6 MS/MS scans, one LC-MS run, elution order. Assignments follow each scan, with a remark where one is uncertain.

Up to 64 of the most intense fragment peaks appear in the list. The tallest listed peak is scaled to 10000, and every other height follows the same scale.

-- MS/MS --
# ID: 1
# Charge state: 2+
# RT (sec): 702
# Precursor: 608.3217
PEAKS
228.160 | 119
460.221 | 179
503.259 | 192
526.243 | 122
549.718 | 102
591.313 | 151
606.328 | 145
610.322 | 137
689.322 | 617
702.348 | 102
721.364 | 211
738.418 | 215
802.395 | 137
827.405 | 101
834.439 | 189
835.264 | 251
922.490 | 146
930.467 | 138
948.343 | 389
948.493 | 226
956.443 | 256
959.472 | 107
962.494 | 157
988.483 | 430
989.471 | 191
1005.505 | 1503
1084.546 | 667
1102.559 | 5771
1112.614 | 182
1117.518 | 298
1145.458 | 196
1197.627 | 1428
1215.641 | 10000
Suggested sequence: LPGNLDKW[+15.9949]EK 75% / another sequence or form 25%
Fragment annotation:
460.221,y3-H2O
503.259,y8(2+)
606.328,y4
610.322,b6
738.418,b7
834.439,y6
922.490,b8-H2O
930.467,y7-H2O
948.493,y7
988.483,y8-NH3
1005.505,y8
1084.546,y9-H2O
1102.559,y9
1215.641,precursor

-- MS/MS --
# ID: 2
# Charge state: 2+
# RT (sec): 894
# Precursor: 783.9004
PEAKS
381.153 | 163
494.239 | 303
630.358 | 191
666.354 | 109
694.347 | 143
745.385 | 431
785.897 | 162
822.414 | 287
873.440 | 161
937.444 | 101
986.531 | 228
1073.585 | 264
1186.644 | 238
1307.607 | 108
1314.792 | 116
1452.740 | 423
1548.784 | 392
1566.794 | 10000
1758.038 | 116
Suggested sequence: GGHELSLQN[+0.9840]GNAGAIK 99%
Modifications: deamidation on N9 | Theoretical neutral mass: 1565.7798 Da | Error: +4.1 ppm | Protein: superoxide dismutase (L914_01718, W2JQN7) | Position in protein: 131-146
Fragment annotation:
381.153,b4
494.239,b5
630.358,y7
666.354,a7
694.347,b7
745.385,y8
822.414,b8
873.440,y9
937.444,b9
986.531,y10
1186.644,y12
1307.607,b14
1452.740,y14
1566.794,precursor

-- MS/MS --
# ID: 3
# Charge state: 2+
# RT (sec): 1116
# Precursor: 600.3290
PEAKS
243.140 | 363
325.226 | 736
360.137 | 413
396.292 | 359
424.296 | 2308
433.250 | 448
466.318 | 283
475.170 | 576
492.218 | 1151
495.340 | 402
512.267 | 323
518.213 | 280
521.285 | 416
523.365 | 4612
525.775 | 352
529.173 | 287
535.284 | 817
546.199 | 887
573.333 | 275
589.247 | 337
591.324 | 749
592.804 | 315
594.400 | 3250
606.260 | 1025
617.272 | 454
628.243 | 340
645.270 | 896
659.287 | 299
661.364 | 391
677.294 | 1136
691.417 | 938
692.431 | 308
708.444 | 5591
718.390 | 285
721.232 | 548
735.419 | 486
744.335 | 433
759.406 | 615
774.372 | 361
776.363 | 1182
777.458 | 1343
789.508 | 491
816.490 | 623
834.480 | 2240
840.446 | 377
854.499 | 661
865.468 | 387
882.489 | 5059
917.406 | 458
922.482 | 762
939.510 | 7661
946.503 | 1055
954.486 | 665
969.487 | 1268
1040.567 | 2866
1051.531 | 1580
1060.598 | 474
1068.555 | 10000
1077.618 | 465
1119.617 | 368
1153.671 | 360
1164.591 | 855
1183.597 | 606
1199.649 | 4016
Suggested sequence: KPVVVANC[+71.0371]GEL 90%
Modifications: propionamide on C8 | Theoretical neutral mass: 1198.6380 Da | Error: +4.5 ppm
Fragment annotation:
325.226,b3
360.137,ANC[+71.0371] internal
424.296,b4
492.218,y4
523.365,b5
525.775,b10-H2O(2+)
591.324,precursor-H2O(2+)
594.400,b6
606.260,y5
659.287,y6-H2O
677.294,y6
691.417,b7-NH3
708.444,b7
776.363,y7
854.499,a8
865.468,b8-NH3
882.489,b8
922.482,b9-NH3
939.510,b9
1040.567,a10
1051.531,b10-NH3
1068.555,b10
1199.649,precursor

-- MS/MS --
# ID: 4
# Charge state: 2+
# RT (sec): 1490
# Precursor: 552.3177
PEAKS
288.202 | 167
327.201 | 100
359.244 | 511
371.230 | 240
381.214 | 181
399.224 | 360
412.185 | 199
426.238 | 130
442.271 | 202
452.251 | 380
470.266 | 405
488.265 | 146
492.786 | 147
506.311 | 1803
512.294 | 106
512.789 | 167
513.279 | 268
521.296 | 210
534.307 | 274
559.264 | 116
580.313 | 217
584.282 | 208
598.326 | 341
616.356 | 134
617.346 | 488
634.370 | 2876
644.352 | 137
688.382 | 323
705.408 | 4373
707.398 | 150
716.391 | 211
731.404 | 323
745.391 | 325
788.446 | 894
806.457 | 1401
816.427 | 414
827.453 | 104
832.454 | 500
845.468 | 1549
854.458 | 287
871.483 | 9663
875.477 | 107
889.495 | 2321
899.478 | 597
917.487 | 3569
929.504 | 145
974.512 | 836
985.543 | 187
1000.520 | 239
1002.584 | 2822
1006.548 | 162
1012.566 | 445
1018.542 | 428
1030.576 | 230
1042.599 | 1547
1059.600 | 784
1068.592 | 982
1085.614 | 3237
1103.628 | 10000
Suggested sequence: TIT[-18.0106]TAQFALR 85% / another sequence or form 15%
Modifications: dehydration on T3 | Theoretical neutral mass: 1102.6135 Da | Error: +6.7 ppm
Fragment annotation:
288.202,y2
359.244,y3
371.230,a4
381.214,b4-H2O
399.224,b4
442.271,a5
452.251,b5-H2O
470.266,b5
492.786,y9-H2O(2+)
506.311,y4
580.313,b6-H2O
598.326,b6
617.346,y5-NH3
634.370,y5
688.382,y6-NH3
705.408,y6
745.391,b7
788.446,y7-H2O
806.457,y7
816.427,b8
871.483,y8-H2O
889.495,y8
929.504,b9
985.543,y9-NH3
1002.584,y9
1103.628,precursor

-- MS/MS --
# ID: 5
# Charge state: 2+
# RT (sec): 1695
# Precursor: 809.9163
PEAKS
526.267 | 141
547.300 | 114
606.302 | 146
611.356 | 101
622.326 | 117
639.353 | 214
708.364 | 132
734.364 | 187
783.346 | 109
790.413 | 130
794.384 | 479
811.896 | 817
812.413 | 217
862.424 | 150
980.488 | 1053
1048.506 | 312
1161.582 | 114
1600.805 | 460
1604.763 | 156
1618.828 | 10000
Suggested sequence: PSINNISVTC[+57.0215]ALSSR 60% / another sequence or form 40%
Fragment annotation:
526.267,b5
622.326,b6-NH3
639.353,b6
708.364,b7-H2O
794.384,y7
980.488,y9
1618.828,precursor

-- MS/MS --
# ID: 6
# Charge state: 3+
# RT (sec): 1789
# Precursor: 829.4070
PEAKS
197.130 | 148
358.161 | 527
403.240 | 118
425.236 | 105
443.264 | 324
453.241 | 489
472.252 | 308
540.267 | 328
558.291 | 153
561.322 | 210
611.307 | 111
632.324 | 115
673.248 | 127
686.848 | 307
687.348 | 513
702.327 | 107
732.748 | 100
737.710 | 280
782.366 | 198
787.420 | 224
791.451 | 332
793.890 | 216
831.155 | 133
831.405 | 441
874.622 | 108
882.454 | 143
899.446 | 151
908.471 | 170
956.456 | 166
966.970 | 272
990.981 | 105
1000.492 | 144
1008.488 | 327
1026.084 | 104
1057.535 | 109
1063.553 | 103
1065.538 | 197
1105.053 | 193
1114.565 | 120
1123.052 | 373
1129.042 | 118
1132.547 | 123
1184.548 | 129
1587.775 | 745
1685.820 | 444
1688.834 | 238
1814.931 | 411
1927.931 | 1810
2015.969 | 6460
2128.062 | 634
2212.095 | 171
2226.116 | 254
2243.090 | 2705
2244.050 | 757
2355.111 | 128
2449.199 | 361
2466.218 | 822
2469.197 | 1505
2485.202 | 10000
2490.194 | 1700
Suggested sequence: EIDISNQVDVSN[+0.9840]LRDPETDAVR 25% / EIDISNQVDVSNLRDPETDAVR picked at isotope +1 10% / EIDISNQVDVSNLRDPETDAVR[+0.9840] 5% / another sequence or form 60%
Fragment annotation for the leading candidate:
358.161,b3
453.241,b4-H2O
472.252,SN[+0.9840]LR internal
540.267,b5-H2O
687.348,y12(2+)
782.366,b7-H2O
899.446,b8
956.456,y17-NH3(2+)
1008.488,y18(2+)
1587.775,y14
2015.969,y18
2244.050,y20

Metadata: Origin (species): Phytophthora nicotianae. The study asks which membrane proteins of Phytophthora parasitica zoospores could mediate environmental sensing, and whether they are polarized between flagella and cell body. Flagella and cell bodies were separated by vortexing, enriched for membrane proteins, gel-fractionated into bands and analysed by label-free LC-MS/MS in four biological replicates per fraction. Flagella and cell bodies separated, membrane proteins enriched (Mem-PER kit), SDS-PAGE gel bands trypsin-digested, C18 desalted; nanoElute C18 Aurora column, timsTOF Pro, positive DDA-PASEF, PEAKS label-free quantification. Recorded for this sample: material: zoospore flagella membrane fraction; time: zoospore stage; medium: V8 liquid medium, then 2% water agar for 7 days, zoospores released in water; extract: membrane-enriched (Mem-PER), SDS-PAGE gel band in-gel tryptic digest. Cleaved with trypsin. Instrument of acquisition: timsTOF Pro.